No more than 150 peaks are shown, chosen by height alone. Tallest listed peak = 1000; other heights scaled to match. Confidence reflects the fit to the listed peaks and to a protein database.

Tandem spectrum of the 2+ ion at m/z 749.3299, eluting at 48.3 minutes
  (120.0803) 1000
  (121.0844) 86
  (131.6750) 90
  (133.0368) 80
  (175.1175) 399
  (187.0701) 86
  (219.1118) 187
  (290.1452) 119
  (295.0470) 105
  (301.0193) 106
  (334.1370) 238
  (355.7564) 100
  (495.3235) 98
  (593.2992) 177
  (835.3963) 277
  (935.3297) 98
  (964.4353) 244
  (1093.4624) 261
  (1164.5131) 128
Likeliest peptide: ADFAEENQGFVDR
Match probability: 99%
Alternatives: none
Modified residues: none
Elemental formula: C64H92N18O24
Theoretical neutral mass: 1496.6532 Da
Precursor error: -5.3 ppm
Share of listed intensity explained: 76%
Bonds covered: 7 of 12
Source protein: Methyltransferase domain-containing protein (NITMOv2_1081, A0A0K2GAA0)
Protein's organism: Nitrospira moscoviensis
Measured neutral mass: 1496.645 Da
Residues whose order the peaks leave open: A1-D2, A4-E5, N7-Q8, G9-V11
Labelled peaks: Imm-F 120.0803; Imm-F 13C 121.0844; y1 175.1175; b2 187.0701; int. FA 219.1118; y2 290.1452; b3 334.1370; y5 593.2992; y7 835.3963; y8 964.4353; y10 1164.5131

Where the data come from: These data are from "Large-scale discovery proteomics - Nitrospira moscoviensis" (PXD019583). The biological source of the sample is Nitrospira moscoviensis. Sample conditions: run type: fraction series; strain: M-1; genome: NZ_CP011801.1; material: cells; medium: NOB mineral salts medium with nitrite; setting: membrane bioreactor, steady state; extract: soluble protein fraction, high pH reversed-phase fractionated; fraction: high pH fraction 1. Protein cleavage by trypsin. Spectrometer: Q Exactive.